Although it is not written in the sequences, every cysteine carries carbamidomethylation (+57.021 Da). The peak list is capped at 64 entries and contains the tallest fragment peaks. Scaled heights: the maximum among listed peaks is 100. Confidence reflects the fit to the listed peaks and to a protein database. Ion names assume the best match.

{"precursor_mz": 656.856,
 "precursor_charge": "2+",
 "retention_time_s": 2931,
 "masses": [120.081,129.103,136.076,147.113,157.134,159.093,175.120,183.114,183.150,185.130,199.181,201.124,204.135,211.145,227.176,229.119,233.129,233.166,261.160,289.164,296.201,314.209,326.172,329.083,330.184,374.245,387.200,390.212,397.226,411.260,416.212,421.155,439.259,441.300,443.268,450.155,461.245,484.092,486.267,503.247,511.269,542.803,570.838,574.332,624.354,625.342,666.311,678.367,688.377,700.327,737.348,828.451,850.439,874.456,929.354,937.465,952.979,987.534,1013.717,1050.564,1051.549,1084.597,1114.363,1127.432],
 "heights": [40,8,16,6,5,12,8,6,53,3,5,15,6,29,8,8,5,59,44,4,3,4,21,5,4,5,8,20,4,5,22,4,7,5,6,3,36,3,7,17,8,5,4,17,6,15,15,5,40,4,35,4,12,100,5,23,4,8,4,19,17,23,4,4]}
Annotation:
m/z 175.120: y1
m/z 289.164: y2
m/z 390.212: y3
m/z 461.245: y4
m/z 574.332: y5
m/z 688.377: y6
m/z 874.456: y7
m/z 987.534: y8
m/z 1084.597: y9
m/z 542.803: y9^2+
m/z 229.119: b2
m/z 326.172: b3
m/z 439.259: b4
m/z 625.342: b5
m/z 201.124: a2
m/z 411.260: a4
m/z 397.226: internal-PIW
m/z 511.269: internal-PIWN
m/z 624.354: internal-PIWNL
m/z 159.093: imm. W
Candidates:
1) IDPIWNLATNR: 99%
PTMs: none
Molecular formula: C59H93N17O17
Theoretical neutral mass: 1311.6935 Da
Explained intensity: 40%
Bonds covered: 9 of 10
Measured neutral mass: 1311.697 Da

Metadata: The sample comes from Homo sapiens. Fragmentation mode: HCD.